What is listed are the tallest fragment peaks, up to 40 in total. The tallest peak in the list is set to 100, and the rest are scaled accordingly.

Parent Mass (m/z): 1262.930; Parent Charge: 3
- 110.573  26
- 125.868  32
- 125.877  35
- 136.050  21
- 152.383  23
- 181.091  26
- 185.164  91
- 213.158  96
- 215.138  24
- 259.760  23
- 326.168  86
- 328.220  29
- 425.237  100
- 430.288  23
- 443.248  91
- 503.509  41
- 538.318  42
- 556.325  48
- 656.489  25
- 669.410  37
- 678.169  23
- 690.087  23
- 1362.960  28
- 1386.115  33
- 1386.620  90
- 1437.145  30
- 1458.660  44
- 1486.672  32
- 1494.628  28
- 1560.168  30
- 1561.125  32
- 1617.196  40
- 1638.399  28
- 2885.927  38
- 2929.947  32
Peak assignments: a(2) = 185.164; b(2) = 213.158; internal TLL = 328.220; b(4)-H2O = 425.237; b(4) = 443.248; b(5)-H2O = 538.318; b(5) = 556.325; b(6) = 669.410; y(25) 2+ = 1386.115; y(25) 2+ 13C = 1386.620; y(13) = 1458.660
Best match: VIETLLMDTPSSYEAAMELFSPDQDMREAGAQLK, probability 60%

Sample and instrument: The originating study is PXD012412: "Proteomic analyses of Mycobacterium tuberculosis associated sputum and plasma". Organisms in this study: Mycobacterium tuberculosis and Homo sapiens. Sample details: extract: FASP tryptic digest. Protein digestion was performed with trypsin. Fragmentation by HCD; spectra measured on Q Exactive.